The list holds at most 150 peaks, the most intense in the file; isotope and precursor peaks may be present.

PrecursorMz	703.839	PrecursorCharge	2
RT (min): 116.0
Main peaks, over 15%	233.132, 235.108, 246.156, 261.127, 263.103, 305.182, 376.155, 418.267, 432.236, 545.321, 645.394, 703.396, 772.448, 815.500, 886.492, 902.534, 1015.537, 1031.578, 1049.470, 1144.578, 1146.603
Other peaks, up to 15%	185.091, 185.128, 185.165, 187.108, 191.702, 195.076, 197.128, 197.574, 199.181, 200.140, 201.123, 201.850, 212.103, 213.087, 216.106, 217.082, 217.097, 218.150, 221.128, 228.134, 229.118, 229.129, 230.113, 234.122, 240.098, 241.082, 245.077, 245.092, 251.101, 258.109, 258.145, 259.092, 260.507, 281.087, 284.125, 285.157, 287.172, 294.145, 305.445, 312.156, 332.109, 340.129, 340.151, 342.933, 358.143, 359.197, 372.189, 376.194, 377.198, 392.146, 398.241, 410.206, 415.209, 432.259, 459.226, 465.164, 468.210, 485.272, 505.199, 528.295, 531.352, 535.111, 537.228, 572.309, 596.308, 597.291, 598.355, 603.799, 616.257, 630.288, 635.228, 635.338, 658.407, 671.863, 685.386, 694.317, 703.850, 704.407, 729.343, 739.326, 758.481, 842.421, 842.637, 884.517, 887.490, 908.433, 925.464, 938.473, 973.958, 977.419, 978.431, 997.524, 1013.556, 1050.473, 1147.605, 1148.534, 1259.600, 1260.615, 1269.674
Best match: FDEENNILWAR
Posterior probability: 99%
Modified residues: none
Elemental formula: C63H91N17O20
Calculated mass: 1405.6626 Da
Matched intensity: 22%
Cleavages seen: 9 of 10
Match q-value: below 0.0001
Species: Chlorobaculum tepidum
Annotated peaks: 229.129 [y2-NH3], 235.108 [a2], 245.092 [b2-H2O], 246.156 [y2], 263.103 [b2], 392.146 [b3], 415.209 [y3-NH3], 432.236 [y3], 528.295 [y4-NH3], 545.321 [y4], 635.228 [b5], 658.407 [y5], 772.448 [y6], 886.492 [y7], 887.490 [y7 13C], 997.524 [y8-H2O], 1015.537 [y8], 1144.578 [y9], 1259.600 [y10]
Likely interfering peptide: M(+15.99)LDESGLNLISAK (2+, m/z 703.86): 218.150 [y2], 261.127 [b2], 305.182 [y3], 376.155 [b3], 418.267 [y4], 505.199 [b4], 531.352 [y5], 645.394 [y6], 758.481 [y7], 815.500 [y8], 902.534 [y9], 1031.578 [y10], 1146.603 [y11], 1260.615 [b12]

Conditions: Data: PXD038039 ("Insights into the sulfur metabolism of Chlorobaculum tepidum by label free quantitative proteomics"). In terms of species, the sample is from Chlorobaculum tepidum TLS. Experimental condition: material: whole cell lysate; time: 40 hours post incubation. The digest was prepared with trypsin. Fragmentation used: HCD.